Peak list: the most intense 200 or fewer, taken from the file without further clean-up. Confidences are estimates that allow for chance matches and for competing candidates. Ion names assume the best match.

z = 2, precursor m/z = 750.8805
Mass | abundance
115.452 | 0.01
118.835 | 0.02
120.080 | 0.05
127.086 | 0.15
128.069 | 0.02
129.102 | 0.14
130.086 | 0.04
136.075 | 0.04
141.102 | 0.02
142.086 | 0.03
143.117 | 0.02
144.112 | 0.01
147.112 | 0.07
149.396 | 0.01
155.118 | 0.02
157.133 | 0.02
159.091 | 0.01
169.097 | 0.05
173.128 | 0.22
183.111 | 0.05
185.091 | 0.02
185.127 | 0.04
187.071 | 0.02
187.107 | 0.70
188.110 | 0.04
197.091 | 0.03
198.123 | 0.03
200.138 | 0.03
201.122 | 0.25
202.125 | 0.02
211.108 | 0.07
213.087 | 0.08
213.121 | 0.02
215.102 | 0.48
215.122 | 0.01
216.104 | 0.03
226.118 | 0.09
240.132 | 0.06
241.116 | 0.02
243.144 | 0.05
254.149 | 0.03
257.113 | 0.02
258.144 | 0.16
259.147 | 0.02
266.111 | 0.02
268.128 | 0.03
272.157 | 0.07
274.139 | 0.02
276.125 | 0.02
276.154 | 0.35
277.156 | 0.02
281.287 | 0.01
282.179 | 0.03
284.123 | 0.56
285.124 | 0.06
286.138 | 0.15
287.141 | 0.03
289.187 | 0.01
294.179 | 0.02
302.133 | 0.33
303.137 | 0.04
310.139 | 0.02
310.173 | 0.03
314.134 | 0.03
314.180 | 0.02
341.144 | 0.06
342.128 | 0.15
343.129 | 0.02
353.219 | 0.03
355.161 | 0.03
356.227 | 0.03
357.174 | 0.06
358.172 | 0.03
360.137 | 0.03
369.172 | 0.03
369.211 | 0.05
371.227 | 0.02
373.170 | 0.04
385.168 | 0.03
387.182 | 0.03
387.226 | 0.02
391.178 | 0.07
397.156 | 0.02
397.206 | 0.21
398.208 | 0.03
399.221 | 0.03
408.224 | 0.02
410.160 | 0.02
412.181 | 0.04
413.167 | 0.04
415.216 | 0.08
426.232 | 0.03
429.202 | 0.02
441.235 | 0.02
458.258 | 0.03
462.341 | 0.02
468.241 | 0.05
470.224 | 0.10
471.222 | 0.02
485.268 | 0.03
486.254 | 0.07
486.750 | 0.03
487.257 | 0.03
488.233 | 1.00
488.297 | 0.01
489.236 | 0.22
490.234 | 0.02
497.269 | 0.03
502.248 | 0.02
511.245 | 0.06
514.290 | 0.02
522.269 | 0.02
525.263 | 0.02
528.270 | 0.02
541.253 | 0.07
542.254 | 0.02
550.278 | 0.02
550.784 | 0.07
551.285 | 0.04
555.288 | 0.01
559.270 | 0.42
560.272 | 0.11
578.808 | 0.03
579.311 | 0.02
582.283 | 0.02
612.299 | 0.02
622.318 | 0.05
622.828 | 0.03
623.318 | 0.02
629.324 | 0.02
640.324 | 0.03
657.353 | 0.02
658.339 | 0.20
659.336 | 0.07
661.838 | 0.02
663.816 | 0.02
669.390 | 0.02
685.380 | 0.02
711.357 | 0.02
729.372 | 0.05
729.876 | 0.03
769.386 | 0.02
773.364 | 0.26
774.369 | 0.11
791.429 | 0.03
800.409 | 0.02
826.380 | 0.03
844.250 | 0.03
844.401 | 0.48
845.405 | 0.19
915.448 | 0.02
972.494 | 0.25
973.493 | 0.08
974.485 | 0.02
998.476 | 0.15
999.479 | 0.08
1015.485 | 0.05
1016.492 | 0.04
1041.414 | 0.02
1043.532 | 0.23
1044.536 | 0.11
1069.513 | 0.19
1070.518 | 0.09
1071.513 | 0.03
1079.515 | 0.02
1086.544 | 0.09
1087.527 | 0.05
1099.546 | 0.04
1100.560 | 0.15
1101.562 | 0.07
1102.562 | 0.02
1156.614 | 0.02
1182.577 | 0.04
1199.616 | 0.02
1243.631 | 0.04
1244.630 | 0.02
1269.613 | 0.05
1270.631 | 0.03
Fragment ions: nothing assigned
Proposed peptide: unassigned
Observed mass: 1499.746 Da

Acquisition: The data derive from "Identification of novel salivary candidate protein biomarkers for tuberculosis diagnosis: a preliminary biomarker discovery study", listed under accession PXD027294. Sample from Homo sapiens. Digested with trypsin. Instrument: Q Exactive, HCD.